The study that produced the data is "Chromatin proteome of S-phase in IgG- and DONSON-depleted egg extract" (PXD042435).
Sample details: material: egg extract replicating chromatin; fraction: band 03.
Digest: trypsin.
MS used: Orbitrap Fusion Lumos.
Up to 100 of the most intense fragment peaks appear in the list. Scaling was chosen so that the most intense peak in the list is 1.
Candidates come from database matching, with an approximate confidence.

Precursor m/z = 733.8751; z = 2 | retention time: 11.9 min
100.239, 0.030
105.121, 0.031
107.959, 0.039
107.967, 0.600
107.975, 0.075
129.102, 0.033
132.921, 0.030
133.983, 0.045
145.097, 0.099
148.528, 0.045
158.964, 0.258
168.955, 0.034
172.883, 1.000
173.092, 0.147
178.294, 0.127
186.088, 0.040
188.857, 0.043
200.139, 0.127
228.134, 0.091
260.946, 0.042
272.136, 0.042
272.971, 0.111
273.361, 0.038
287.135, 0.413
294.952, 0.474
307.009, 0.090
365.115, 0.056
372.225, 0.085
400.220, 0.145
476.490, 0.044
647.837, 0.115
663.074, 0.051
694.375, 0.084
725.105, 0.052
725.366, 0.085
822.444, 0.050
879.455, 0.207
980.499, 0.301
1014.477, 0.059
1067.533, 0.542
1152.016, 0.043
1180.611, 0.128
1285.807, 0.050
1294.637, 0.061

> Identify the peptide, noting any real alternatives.
1. TANLSTGQSTSSGKK [99%]

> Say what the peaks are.
y1-H2O = 129.102; a2 = 145.097; b2 = 173.092; b3 = 287.135; a4 = 372.225; b4 = 400.220; y13 2+ = 647.837; y7 = 694.375; parent-NH3 2+ = 725.366; y9 = 879.455; y10 = 980.499; y11 = 1067.533; y12 = 1180.611

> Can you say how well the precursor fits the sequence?
A theoretical m/z of 733.8759 puts the error at -1.1 ppm.